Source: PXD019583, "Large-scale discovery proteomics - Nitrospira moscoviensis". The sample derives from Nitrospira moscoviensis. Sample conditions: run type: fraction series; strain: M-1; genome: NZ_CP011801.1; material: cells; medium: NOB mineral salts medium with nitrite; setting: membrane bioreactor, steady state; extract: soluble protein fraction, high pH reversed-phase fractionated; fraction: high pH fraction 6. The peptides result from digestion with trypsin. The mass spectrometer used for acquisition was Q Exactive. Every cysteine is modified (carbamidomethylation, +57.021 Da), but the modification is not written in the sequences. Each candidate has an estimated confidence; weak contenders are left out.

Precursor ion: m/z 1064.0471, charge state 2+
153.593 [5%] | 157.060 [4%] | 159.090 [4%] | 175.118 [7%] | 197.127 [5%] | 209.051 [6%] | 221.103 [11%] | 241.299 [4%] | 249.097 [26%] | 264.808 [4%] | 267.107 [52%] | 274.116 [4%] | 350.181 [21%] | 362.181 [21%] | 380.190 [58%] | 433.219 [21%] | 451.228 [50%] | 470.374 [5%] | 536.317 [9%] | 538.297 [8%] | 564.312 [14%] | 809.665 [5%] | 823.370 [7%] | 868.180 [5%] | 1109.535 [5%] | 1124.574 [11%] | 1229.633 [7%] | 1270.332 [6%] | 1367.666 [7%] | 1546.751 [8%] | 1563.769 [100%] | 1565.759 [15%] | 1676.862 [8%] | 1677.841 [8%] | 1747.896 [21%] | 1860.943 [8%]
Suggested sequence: EHIALPVNEQMVVELYSR
Estimated probability: 90%
Also possible: none in contention
Modifications: none
Elemental formula: C94H151N25O29S
Error: -1.6 ppm
Intensity explained: 76%
Organism: Nitrospira moscoviensis
Residues whose order the peaks leave open: E1-H2, P6-V7, N8-E9, Q10-E14, L15-S17
Annotated peaks:
y1: 175.118
y4: 538.297
y9: 1124.574
y11: 1367.666
y13: 1563.769
y14: 1676.862
y15: 1747.896
b2: 267.107
b3: 380.190
b4: 451.228
b5: 564.312
y13-NH3: 1546.751
b2-H2O: 249.097
b3-H2O: 362.181
b4-H2O: 433.219
a5: 536.317
internal-PV: 197.127